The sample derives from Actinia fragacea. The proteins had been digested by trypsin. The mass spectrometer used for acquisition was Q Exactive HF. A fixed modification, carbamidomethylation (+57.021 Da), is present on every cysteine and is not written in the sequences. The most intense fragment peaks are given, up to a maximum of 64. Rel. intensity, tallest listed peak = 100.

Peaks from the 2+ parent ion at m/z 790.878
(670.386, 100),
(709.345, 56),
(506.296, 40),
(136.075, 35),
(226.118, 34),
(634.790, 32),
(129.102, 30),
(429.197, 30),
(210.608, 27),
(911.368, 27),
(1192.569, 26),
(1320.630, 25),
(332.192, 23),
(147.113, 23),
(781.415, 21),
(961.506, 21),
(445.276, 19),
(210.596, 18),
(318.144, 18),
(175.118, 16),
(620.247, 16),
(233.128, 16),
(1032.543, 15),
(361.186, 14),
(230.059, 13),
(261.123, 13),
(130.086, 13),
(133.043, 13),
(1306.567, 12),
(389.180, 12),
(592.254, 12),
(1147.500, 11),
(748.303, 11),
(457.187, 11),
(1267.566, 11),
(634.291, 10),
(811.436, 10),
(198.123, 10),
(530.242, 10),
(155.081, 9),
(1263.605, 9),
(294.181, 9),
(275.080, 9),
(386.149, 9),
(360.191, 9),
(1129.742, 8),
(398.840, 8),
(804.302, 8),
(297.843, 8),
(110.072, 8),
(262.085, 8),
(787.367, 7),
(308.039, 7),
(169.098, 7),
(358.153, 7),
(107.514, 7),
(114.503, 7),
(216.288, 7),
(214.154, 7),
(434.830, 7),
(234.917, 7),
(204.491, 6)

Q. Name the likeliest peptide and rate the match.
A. YPGACAYQPQLGQK (confident)

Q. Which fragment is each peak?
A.
ion	m/z
y1-H2O	129.102
y1-NH3	130.086
imm(C(cam))	133.043
imm(Y)	136.075
y1	147.113
int PG	155.081
int QP-CO	198.123
int QP	226.118
a2	233.128
b2	261.123
b3	318.144
y3	332.192
a4	361.186
int PGAC	386.149
b4	389.180
y4	445.276
int PGACA	457.187
a6	592.254
b6	620.247
y6	670.386
y13 2+	709.345
y7-NH3	781.415
b8	911.368
y8	961.506
y9	1032.543
y10	1192.569
y11	1263.605
y12	1320.630

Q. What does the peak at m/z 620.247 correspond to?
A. m/z 620.247 = b6; the first 6 residues (YPGACA), charge 1+.

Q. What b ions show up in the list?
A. b2, b3, b4, b6 and b8.